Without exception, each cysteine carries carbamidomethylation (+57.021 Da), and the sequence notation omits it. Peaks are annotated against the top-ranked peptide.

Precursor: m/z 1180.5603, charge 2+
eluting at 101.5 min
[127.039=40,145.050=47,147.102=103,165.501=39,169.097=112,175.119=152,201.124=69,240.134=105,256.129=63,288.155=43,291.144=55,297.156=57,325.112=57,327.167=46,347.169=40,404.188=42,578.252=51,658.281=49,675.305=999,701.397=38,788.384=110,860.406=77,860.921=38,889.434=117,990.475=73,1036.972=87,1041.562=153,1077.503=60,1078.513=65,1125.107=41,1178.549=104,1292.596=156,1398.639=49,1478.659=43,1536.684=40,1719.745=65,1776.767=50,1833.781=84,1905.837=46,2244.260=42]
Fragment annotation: {"y1": 175.119, "y3": 404.188, "y5": 578.252, "y6": 675.305, "y7": 788.384, "y8": 889.434, "y9": 990.475, "y10": 1077.503, "y11": 1178.549, "y12": 1292.596, "y13": 1478.659, "y16++": 860.406, "y21++": 1036.972, "b2": 201.124, "b3": 288.155, "y6-NH3": 658.281, "internal-PA": 169.097, "internal-PAA": 240.134, "internal-SPA": 256.129, "internal-PAAG": 297.156, "internal-SPAA": 327.167, "y10 isotope": 1078.513}
ID: SLSPAAGGPSGWNTSTTLPSSNDR [99%]
Molecular formula: C98H154N30O38 | Calculated mass: 2359.1040 Da | Share of listed intensity explained: 72% | Bonds covered: 14 of 23 | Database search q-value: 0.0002 | Species: Chlamydomonas reinhardtii | Measured neutral mass: 2359.106 Da | Order taken from the database: S1-L2, P4-G8, P9-G11, N22-D23

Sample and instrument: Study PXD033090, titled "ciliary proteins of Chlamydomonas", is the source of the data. Sample origin: Chlamydomonas reinhardtii. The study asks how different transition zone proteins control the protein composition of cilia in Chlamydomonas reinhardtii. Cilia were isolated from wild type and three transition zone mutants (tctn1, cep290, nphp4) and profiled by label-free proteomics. Sample conditions: strain: 21gr (CC-1690, mt+); genotype: wild type; material: cilia. Protease used: trypsin. Recorded with HCD fragmentation (instrument: Q Exactive HF).